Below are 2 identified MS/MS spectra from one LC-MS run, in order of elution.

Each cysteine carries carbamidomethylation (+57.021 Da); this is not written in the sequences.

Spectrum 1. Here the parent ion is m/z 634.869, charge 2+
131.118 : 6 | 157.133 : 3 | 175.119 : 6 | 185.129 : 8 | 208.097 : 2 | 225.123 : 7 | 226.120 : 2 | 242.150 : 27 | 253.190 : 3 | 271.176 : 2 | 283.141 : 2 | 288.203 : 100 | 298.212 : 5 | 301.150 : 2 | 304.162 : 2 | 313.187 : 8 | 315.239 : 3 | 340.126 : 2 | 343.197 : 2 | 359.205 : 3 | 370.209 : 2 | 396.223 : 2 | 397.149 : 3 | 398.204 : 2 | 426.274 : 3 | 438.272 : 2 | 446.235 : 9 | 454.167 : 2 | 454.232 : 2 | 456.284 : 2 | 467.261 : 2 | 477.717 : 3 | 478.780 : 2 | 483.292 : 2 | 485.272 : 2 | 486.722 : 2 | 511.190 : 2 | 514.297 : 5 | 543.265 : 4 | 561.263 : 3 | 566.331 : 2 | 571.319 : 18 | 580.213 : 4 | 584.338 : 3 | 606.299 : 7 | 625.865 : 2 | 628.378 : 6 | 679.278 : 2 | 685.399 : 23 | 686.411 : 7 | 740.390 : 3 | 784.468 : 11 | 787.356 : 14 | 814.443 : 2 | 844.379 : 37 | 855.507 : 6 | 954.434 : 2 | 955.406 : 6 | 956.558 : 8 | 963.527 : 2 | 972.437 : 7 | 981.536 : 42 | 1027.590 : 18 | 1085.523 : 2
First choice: LQATAVGPKDLR - 99%
Assignments: y1 (175.12) | b2-NH3 (225.12) | b2 (242.15) | y2-NH3 (271.18) | internal QAT-H2O (283.14) | y2 (288.20) | internal QAT (301.15) | b3 (313.19) | internal ATAV (343.20) | b4-H2O (396.22) | internal GPKD (398.20) | b5-H2O (467.26) | y9++ (478.78) | b5 (485.27) | y10++ (514.30) | b6-H2O (566.33) | b6 (584.34) | p-H2O++ (625.87) | y5 (628.38) | y6 (685.40) | y7 (784.47) | y8 (855.51) | y9 (956.56) | b10-H2O (963.53) | b10 (981.54) | y10 (1027.59)

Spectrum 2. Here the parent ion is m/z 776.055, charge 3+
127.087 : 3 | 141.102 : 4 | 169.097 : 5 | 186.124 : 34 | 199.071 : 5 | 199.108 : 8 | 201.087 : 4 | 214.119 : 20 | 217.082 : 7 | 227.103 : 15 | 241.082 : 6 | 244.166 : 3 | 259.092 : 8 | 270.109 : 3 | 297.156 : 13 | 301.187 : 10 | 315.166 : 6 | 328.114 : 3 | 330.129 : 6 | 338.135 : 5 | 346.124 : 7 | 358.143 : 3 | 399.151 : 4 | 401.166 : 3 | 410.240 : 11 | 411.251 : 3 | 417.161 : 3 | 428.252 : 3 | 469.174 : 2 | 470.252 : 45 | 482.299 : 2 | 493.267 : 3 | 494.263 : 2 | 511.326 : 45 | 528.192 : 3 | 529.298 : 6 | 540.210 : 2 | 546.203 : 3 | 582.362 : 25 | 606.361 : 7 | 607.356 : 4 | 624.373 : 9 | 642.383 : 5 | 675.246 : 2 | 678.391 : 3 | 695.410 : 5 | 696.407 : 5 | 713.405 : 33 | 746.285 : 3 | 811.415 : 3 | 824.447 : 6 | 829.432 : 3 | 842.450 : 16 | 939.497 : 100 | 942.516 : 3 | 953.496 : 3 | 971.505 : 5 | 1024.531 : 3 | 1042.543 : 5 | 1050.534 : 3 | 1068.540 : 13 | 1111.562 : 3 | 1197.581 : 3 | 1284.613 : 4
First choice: NVTLTLAEEASQ[+0.9840]EPEMAPLGPK - 99%
Assignments: internal AP-CO (141.10) | internal AP (169.10) | a2 (186.12) | internal SQ[+0.9840]-H2O (199.07) | internal EP-CO (199.11) | internal AE (201.09) | b2 (214.12) | internal SQ[+0.9840] (217.08) | internal EP (227.10) | internal EE-H2O (241.08) | y2 (244.17) | internal EE (259.09) | b3-H2O (297.16) | y3 (301.19) | b3 (315.17) | internal SQ[+0.9840]E-H2O (328.11) | internal AEE (330.13) | internal SQ[+0.9840]E (346.12) | internal PEM (358.14) | internal AEEA (401.17) | b4-H2O (410.24) | internal EEAS (417.16) | b4 (428.25) | y9++ (470.25) | y5 (511.33) | b5 (529.30) | y6 (582.36) | b6-H2O (624.37) | b6 (642.38) | b7-H2O (695.41) | y7 (713.41) | b8-H2O (824.45) | y9 (939.50) | b9-H2O (953.50) | b9 (971.51) | b10-H2O (1024.53) | b10 (1042.54) | y10-H2O (1050.53) | y10 (1068.54) | b11-H2O (1111.56) | y11 (1197.58) | y12 (1284.61)

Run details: Sampled organism(s): Homo sapiens. The protein sample was treated with trypsin for digestion. Note that fragmentation was by HCD.